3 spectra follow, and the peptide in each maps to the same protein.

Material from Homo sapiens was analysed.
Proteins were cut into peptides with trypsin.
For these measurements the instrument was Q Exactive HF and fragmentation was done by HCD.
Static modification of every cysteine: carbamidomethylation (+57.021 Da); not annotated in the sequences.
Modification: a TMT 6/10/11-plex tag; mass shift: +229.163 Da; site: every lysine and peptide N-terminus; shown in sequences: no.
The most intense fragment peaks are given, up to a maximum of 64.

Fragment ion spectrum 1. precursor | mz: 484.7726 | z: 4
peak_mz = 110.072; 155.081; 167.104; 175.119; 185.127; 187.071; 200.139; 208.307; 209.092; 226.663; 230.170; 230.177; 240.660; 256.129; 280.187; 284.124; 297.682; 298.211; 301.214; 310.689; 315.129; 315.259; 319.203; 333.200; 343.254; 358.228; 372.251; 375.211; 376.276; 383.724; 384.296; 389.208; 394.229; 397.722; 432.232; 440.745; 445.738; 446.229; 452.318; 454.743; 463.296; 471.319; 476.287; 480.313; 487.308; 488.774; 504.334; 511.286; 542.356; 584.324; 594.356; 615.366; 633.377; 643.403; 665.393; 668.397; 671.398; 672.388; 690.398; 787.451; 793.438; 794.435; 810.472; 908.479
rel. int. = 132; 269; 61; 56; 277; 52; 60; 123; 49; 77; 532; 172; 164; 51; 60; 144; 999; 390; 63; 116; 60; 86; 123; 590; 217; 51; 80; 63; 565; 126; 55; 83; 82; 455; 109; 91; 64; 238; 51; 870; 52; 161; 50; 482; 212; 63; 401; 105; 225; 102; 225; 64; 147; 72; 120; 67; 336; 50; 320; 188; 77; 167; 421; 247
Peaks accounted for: 110.072 [imm H], 155.081 [internal PG], 187.071 [internal GE], 230.170 [intact tag], 240.660 [b2++], 284.124 [internal PGE], 297.682 [b3++], 315.129 [internal NAE], 315.259 [a1], 333.200 [b4++], 343.254 [b1], 376.276 [y1], 389.208 [b5-NH3++], 394.229 [y5++], 397.722 [b5++], 445.738 [b6-H2O++], 446.229 [b6-NH3++], 452.318 [a2], 454.743 [b6++], 480.313 [b2], 487.308 [y2-NH3], 504.334 [y2], 511.286 [b7++], 594.356 [b3], 615.366 [y3-H2O], 633.377 [y3], 665.393 [b4], 672.388 [y4-H2O], 690.398 [y4], 787.451 [y5], 794.435 [b5], 908.479 [b6]
Matches:
- IHNAENIQPGEQK (prob. 0.99)

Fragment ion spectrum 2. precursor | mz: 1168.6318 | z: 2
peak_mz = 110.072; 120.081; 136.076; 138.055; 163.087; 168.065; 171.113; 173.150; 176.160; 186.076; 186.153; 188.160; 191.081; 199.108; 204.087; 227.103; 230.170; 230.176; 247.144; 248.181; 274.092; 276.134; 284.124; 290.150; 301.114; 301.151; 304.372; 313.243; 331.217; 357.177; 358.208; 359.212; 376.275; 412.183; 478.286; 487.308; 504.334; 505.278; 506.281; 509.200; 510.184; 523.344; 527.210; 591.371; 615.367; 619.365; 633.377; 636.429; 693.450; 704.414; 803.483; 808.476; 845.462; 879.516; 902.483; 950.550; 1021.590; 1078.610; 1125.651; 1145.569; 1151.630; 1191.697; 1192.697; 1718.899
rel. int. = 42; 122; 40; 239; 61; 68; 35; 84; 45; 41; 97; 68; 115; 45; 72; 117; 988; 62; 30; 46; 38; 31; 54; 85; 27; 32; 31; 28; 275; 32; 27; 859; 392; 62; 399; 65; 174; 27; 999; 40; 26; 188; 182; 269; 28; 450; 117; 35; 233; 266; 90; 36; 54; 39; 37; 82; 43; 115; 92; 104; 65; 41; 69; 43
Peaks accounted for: 120.081 [imm F], 171.113 [internal IG], 199.108 [internal PE-CO], 227.103 [internal PE], 230.170 [intact tag], 247.144 [internal FV], 276.134 [internal GAF], 284.124 [internal PEG], 301.114 [internal GQD], 331.217 [a1], 357.177 [internal QDI], 359.212 [b1], 376.275 [y1], 412.183 [internal PEGQ], 478.286 [a2], 487.308 [y2-NH3], 504.334 [y2], 506.281 [b2], 527.210 [internal PEGQD], 591.371 [a3], 615.367 [y3-H2O], 619.365 [b3], 633.377 [y3], 704.414 [y4], 803.483 [y5], 845.462 [b5], 902.483 [b6], 950.550 [y6], 1021.590 [y7], 1078.610 [y8], 1145.569 [b8], 1191.697 [y9]
Matches:
- EFLPEGQDIGAFVAEQK (prob. 0.99)

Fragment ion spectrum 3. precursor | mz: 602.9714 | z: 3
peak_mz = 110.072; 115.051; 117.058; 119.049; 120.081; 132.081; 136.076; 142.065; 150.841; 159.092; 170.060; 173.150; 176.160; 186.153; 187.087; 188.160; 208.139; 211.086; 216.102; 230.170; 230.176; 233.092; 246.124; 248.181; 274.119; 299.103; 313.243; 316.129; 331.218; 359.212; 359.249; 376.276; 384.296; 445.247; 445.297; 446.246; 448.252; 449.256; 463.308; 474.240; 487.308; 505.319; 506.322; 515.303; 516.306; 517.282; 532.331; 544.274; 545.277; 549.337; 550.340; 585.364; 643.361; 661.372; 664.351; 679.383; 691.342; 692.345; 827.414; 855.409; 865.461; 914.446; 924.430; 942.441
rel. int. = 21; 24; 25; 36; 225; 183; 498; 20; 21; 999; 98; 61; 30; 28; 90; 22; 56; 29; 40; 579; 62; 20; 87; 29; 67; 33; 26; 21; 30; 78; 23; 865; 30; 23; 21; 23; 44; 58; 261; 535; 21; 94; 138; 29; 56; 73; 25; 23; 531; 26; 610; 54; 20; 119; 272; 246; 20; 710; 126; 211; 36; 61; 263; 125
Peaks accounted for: 120.081 [imm F], 136.076 [imm Y], 159.092 [imm W], 230.170 [intact tag], 246.124 [internal SW-CO], 274.119 [internal SW], 316.129 [internal WE], 331.218 [a1], 359.212 [b1], 359.249 [y1-NH3], 376.276 [y1], 445.297 [y2-H2O], 446.246 [a2], 463.308 [y2], 474.240 [b2], 517.282 [a3], 532.331 [y3-H2O], 545.277 [b3], 550.340 [y3], 661.372 [y4-H2O], 664.351 [a4], 679.383 [y4], 692.345 [b4], 827.414 [a5], 855.409 [b5], 865.461 [y5], 914.446 [a6], 924.430 [b6-H2O], 942.441 [b6]
Matches:
- EDAFYSWESSK (prob. 0.99)

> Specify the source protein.
Eukaryotic translation initiation factor 4 gamma 1 (EIF4G1, Q04637).